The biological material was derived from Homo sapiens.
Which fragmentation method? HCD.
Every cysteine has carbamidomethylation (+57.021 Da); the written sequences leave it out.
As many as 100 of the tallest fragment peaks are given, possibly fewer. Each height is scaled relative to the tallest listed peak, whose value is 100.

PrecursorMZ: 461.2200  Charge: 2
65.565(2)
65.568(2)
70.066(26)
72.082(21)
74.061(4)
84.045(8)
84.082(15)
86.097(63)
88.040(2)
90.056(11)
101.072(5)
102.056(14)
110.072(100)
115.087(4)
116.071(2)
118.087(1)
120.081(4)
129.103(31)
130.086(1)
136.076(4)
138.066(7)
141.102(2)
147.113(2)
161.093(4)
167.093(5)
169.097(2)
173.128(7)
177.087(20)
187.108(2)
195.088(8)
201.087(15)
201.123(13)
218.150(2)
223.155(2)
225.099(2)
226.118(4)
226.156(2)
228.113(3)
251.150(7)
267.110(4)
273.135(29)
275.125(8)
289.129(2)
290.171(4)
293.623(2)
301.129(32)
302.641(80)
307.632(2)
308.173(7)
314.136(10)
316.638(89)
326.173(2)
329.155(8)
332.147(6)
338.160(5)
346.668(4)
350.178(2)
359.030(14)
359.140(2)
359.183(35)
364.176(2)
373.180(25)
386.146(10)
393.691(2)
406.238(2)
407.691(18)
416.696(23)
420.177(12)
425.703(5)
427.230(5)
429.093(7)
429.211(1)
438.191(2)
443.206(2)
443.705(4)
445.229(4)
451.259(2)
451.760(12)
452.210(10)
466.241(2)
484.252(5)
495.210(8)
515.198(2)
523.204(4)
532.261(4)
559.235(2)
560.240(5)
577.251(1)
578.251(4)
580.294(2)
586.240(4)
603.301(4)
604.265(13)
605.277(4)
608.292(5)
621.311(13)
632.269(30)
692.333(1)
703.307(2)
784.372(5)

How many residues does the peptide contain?
8 residues.

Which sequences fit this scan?
HYHGHLSA, secure

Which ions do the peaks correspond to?
90.056 = y1 | 177.087 = y2 | 290.171 = y3 | 427.230 = y4 | 484.252 = y5 | 621.311 = y6 | 784.372 = y7 | 301.129 = b2 | 438.191 = b3 | 495.210 = b4 | 632.269 = b5 | 316.638 = b5(2+) | 373.180 = b6(2+) | 416.696 = b7(2+) | 466.241 = y5-18 | 603.301 = y6-18 | 420.177 = b3-18 | 307.632 = b5-18(2+) | 364.176 = b6-18(2+) | 407.691 = b7-18(2+) | 273.135 = a2 | 452.210 = p-18(2+) | 167.093 = internal HG-28 | 173.128 = internal LS-28 | 195.088 = internal HG | 201.123 = internal LS | 223.155 = internal HL-28 | 251.150 = internal HL | 308.173 = internal GHL | 332.147 = internal HGH | 445.229 = internal HGHL | 86.097 = imm L/I | 110.072 = imm H | 136.076 = imm Y

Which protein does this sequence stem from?
Pleiotropic regulator 1 (PLRG1, O43660), residues 283 to 290.

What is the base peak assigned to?
The peak at m/z 110.072 is assigned to imm H, which represents the immonium ion of histidine.